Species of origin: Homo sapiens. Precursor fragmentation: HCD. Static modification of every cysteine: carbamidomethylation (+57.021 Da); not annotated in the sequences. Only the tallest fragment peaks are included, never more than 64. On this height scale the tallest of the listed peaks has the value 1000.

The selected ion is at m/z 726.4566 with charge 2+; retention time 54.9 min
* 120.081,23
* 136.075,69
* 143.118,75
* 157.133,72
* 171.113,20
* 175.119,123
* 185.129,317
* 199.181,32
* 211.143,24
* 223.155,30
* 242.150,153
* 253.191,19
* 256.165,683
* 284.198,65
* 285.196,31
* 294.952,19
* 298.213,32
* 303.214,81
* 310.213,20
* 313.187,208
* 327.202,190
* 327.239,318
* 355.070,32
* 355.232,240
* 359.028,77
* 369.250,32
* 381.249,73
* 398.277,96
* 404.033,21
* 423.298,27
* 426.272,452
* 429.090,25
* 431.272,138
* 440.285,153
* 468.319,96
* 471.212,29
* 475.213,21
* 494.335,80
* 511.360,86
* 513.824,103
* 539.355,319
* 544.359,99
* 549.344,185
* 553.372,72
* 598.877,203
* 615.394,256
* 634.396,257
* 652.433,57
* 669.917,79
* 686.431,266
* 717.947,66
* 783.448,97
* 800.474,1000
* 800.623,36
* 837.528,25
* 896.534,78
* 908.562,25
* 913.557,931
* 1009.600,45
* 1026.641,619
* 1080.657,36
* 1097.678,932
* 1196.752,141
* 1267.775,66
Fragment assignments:
431.272: y4
544.359: y5
615.394: y6
686.431: y7
800.474: y8
913.557: y9
1026.641: y10
513.824: y10++
1097.678: y11
549.344: y11++
1196.752: y12
598.877: y12++
1267.775: y13
634.396: y13++
669.917: y14++
185.129: b2
256.165: b3
355.232: b4
426.272: b5
539.355: b6
652.433: b7
837.528: b9
908.562: b10
285.196: y3-H2O
783.448: y8-NH3
896.534: y9-NH3
1009.600: y10-NH3
1080.657: y11-NH3
157.133: a2
327.239: a4
398.277: a5
717.947: p-NH3++
143.118: int. AV-CO
171.113: int. AV
284.198: int. VAL
298.213: int. ALI
Top candidate: LAAVALINAAIQKGV [probable]
Mods: none
Precursor error: +7.9 ppm
Explained intensity: 82%
Protein: Ras GTPase-activating-like protein IQGAP1 (IQGAP1, P46940)
Position in protein: 389-403
Protein's organism: Homo sapiens
Precursor neutral mass: 1450.899 Da